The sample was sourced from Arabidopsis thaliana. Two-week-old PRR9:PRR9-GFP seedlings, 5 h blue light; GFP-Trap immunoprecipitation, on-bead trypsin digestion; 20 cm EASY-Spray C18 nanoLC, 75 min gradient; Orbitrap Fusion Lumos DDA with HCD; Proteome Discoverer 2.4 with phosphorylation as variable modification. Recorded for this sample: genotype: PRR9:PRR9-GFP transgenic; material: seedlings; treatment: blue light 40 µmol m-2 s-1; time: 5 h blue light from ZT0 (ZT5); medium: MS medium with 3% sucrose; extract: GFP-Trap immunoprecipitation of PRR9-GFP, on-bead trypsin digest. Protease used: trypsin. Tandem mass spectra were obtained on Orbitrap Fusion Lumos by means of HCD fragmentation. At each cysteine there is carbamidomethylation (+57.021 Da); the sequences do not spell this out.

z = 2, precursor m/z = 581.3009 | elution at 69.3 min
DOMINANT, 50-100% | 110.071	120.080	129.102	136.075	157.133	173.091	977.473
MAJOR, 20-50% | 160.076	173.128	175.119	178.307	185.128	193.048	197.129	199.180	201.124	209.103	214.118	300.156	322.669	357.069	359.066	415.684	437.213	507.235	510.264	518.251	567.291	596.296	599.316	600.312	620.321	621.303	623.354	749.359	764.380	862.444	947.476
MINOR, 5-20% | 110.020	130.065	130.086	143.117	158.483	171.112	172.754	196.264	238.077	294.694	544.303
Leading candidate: LADLELSMNR
Assignment confidence: 99%
Modifications: none; Elemental formula: C48H84N14O17S; Error: +1.1 ppm; Explained intensity: 26%; Cleavages seen: 6 of 9; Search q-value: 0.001; Neutral mass: 1160.587 Da
Labelled peaks:
a2 157.133
y1 175.119
b2 185.128
b3 300.156
y4 507.235
y5 620.321
y6 749.359
y7 862.444
y8 977.473